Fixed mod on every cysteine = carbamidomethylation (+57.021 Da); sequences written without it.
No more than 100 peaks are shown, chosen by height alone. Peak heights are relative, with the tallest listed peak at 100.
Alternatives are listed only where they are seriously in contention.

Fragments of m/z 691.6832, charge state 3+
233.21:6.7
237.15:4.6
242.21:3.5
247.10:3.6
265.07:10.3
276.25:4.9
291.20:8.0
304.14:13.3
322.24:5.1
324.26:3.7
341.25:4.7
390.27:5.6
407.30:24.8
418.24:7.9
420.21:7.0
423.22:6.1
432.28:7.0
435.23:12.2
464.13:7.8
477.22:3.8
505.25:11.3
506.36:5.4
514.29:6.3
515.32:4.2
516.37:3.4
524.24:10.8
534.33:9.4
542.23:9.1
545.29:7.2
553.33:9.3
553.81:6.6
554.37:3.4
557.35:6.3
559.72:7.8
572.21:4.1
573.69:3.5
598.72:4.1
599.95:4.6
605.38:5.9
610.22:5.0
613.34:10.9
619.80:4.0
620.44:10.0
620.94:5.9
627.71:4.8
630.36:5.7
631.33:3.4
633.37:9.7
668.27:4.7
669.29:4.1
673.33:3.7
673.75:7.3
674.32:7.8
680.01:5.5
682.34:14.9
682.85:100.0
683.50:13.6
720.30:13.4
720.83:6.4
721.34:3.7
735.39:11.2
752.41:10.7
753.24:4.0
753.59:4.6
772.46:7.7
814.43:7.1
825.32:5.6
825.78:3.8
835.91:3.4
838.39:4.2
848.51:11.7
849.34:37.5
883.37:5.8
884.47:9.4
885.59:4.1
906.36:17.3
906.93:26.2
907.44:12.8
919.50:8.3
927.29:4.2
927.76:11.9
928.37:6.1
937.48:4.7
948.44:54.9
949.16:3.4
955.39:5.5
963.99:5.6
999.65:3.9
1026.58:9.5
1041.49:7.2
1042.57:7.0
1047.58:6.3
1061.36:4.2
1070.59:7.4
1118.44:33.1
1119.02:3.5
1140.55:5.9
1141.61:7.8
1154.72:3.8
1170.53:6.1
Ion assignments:
m/z 276.25: y2+
m/z 505.25: y4+
m/z 524.24: y9++
m/z 557.35: b5+
m/z 613.34: b11++
m/z 633.37: y5+
m/z 720.30: y6+
m/z 814.43: b7+
m/z 848.51: y7+
m/z 919.50: y8+
m/z 1026.58: b9+
m/z 1047.58: y9+
m/z 1154.72: b10+
Assignment: TVENLQELVQAQSQTQEK
ID confidence: 90%
Modifications: none; Monoisotopic mass: 2072.0386 Da; Bond coverage: 9 of 17; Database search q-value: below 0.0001; Protein: Inositol 1,4,5-trisphosphate receptor (AB1Y20_010572, A0AB34IS99); Taxon: Prymnesium parvum; Observed mass: 2072.028 Da

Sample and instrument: The sample was obtained from Prymnesium parvum. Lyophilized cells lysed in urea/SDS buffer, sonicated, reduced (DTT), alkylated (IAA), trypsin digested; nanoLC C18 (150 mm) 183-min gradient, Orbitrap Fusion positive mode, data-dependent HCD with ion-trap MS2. The sample: strain: 12B1; material: lyophilized cell pellet; extract: tryptic peptides (urea/SDS lysate). Proteolytic enzyme: trypsin. These are CID spectra acquired on Orbitrap Fusion. The fragment scans are low resolution (about ±0.5 m/z).